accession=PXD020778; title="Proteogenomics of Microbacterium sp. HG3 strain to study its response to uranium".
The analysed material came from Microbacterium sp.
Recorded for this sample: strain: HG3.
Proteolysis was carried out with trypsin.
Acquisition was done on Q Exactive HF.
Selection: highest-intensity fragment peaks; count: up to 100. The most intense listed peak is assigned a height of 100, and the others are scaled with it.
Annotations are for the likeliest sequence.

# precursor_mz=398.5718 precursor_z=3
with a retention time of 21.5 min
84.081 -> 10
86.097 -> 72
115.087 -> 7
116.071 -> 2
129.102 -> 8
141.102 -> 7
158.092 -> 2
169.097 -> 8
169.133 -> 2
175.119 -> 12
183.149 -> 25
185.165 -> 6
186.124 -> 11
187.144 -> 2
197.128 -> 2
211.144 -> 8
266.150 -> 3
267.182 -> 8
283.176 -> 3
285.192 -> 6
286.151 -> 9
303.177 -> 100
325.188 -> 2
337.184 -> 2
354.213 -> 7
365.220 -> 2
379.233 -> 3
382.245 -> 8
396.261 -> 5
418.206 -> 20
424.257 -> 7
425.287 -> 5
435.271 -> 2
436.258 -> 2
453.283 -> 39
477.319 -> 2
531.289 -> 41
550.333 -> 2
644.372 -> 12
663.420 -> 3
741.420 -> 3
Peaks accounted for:
84.081,immonium K-NH3
86.097,immonium L/I
158.092,y(1)-NH3
169.097,b(2)-NH3
169.133,internal-VP-CO
175.119,y(1)
183.149,internal-PI-CO
186.124,b(2)
197.128,internal-VP
211.144,internal-PI
266.150,y(4)++
267.182,b(3)-H2O
285.192,b(3)
286.151,y(2)-NH3
303.177,y(2)
365.220,b(4)-NH3
379.233,internal-PAPI
382.245,b(4)
396.261,internal-KVPA
418.206,y(3)
425.287,a(5)
435.271,b(5)-H2O
436.258,b(5)-NH3
453.283,b(5)
531.289,y(4)
550.333,b(6)
644.372,y(5)
663.420,b(7)
741.420,y(6)
Matches:
- GKVPAPIIDQR (confident, 99%)
Error: +0.6 ppm
Share of listed intensity explained: 89%
Cleavages seen: 9 of 10
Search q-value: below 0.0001
Measured neutral mass: 1192.694 Da
Residues whose order the peaks leave open: G1-K2